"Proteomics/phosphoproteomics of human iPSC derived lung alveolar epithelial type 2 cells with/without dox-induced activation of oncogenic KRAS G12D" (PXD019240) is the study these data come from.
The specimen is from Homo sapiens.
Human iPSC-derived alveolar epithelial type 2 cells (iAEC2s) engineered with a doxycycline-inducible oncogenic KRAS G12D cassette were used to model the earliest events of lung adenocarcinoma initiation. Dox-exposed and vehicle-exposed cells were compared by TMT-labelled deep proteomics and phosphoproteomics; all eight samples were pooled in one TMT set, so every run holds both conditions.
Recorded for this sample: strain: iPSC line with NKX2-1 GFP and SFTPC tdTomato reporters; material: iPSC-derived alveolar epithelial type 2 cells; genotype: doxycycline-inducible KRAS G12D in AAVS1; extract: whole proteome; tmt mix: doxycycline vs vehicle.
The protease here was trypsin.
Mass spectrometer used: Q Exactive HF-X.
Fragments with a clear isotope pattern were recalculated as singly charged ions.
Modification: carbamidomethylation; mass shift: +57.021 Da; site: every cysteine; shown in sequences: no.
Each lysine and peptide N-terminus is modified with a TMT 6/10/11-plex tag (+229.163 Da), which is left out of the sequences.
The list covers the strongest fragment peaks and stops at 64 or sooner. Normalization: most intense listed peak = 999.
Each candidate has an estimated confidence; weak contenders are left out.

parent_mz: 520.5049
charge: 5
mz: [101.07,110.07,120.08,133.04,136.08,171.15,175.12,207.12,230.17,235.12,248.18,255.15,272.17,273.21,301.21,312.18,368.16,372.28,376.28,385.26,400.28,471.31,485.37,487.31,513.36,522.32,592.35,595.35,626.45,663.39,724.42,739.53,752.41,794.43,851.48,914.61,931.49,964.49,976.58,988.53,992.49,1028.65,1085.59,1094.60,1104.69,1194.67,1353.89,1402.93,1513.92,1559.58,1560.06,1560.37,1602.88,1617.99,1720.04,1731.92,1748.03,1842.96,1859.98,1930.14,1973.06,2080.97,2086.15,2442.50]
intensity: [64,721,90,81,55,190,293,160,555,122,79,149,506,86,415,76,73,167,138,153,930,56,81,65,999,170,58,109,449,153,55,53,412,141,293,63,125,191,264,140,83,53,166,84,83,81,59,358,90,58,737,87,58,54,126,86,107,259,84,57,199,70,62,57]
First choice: AVLLLQEKCPHVTEHIPR
Est. probability: 99%
Modifications: only the fixed ones | Intensity explained: 70% | Bonds covered: 16 of 17 | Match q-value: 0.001 | Source protein: Lanosterol synthase (LSS, P48449) | Taxon: Homo sapiens
Interpreted peaks:
m/z 513.36: b_3
m/z 400.28: b_2
m/z 110.07: immonium H
m/z 230.17: intact tag
m/z 272.17: y_2
m/z 626.45: b_4
m/z 301.21: b_1
m/z 752.41: y_6
m/z 851.48: y_7
m/z 175.12: y_1
m/z 1842.96: y_13-NH3
m/z 1973.06: y_14
m/z 522.32: y_4
m/z 372.28: a_2
m/z 1085.59: y_9
m/z 207.12: PH-CO internal
m/z 385.26: y_3
m/z 255.15: y_2-NH3
m/z 988.53: y_8
m/z 1720.04: a_11
m/z 235.12: PH internal
m/z 1748.03: b_11
m/z 1513.92: b_9
m/z 273.21: a_1
m/z 1731.92: y_12
m/z 1859.98: y_13
m/z 133.04: immonium C(cam)
m/z 485.37: a_3
m/z 368.16: TEH internal
m/z 487.31: EK internal
m/z 101.07: immonium Q
m/z 2086.15: y_15
m/z 1353.89: b_8
m/z 1602.88: y_11
m/z 1930.14: b_13-H2O
m/z 739.53: b_5